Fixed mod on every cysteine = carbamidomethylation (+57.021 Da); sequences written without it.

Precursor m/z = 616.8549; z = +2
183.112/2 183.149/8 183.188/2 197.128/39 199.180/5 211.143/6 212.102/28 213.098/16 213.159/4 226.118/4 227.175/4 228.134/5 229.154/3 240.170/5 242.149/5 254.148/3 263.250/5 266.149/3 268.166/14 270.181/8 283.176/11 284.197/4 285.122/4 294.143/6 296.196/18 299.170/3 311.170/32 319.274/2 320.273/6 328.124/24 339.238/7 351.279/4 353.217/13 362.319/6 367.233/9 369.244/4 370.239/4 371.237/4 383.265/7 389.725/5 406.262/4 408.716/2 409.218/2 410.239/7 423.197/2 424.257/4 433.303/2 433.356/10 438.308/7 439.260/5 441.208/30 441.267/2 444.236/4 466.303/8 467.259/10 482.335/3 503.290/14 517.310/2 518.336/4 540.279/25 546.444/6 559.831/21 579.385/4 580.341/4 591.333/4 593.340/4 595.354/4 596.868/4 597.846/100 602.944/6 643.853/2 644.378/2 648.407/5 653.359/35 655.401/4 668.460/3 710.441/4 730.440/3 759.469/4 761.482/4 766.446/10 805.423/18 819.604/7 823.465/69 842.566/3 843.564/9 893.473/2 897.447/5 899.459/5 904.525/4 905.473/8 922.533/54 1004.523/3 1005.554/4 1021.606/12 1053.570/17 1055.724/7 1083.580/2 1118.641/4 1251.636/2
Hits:
  (+43.01)-APVVGILVLDGH (prob. 99%)
PTMs: carbamylation on the N-terminus
Theoretical neutral mass: 1231.6925 Da
Precursor mass error: +2.2 ppm
Intensity explained: 53%
Bonds covered: 10 of 11
Source protein: LLGL scribble cell polarity complex component 2 (LLGL2, Q6P1M3)
Residues the ladder does not order: G11-H12
Peak labels: int PV at 197.128 | int IL-CO at 199.180 | b2 at 212.102 | y2 at 213.098 | int LV at 213.159 | int IL at 227.175 | int VGI at 270.181 | a3 at 283.176 | int GIL at 284.197 | int PVV at 296.196 | b3 at 311.170 | y3 at 328.124 | int PVVG at 353.217 | int VGIL at 383.265 | b4 at 410.239 | y4-H2O at 423.197 | y4 at 441.208 | int LVLD at 441.267 | int PVVGI at 466.303 | b5 at 467.259 | y5 at 540.279 | y11++ at 559.831 | int PVVGIL at 579.385 | b6 at 580.341 | y6 at 653.359 | y7 at 766.446 | y8 at 823.465 | y9-H2O at 904.525 | y9 at 922.533 | y10 at 1021.606

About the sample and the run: Taxon: Homo sapiens. Sample conditions: strain: BT-474; material: cultured breast cancer cells; extract: full proteome, hydrophilic strong anion exchange fractionation; fraction: 10. The fragments were produced by HCD.